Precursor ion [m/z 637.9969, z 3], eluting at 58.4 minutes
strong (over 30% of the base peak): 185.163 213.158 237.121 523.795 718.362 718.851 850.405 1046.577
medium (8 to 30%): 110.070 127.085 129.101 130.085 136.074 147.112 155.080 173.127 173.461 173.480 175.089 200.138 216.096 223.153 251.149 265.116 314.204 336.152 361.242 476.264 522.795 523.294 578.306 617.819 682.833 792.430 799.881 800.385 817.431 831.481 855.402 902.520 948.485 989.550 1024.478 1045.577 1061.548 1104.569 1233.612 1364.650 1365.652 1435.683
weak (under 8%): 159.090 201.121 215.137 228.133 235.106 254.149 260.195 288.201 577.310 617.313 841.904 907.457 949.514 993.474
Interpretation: VLTYAMEDSAINKDTLK, high
PTMs: none
Elemental formula: C83H138N20O29S
Monoisotopic mass: 1910.9659 Da
Share of listed intensity explained: 64%
Bond coverage: 13 of 16
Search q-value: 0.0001
Observed mass: 1910.969 Da
Identified fragments: 129.101 [y1-H2O+] | 130.085 [y1-NH3+] | 136.074 [imm Y] | 147.112 [y1+] | 185.163 [a2+] | 200.138 [int IN-CO] | 213.158 [b2+] | 215.137 [int LT] | 228.133 [int IN] | 235.106 [int YA] | 237.121 [int TY-CO] | 260.195 [y2+] | 265.116 [int TY] | 314.204 [b3+] | 336.152 [int TYA] | 361.242 [y3+] | 476.264 [y4+] | 617.313 [y11++] | 617.819 [y11++ iso1] | 682.833 [y12++] | 718.362 [y13++] | 718.851 [b13++] | 799.881 [y14++] | 800.385 [y14++ iso1] | 831.481 [y7+] | 841.904 [y15-NH3++] | 850.405 [y15++] | 902.520 [y8+] | 989.550 [y9+] | 1104.569 [y10+] | 1233.612 [y11+] | 1364.650 [y12+] | 1365.652 [y12+ iso1] | 1435.683 [y13+]

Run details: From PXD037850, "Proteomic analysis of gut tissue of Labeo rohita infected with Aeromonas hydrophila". organism=Labeo rohita. SDS lysis, FASP trypsin digestion, C18 tip cleanup; 1 ug peptides on Easy-nLC 1200 with Orbitrap Fusion, 120 min gradient, DDA, label-free quantification. The sample: material: intestine tissue; treatment: vehicle (PBS injection); time: 48 hours post infection. Digest: trypsin. Fragment spectra were generated by HCD and measured on Orbitrap Fusion.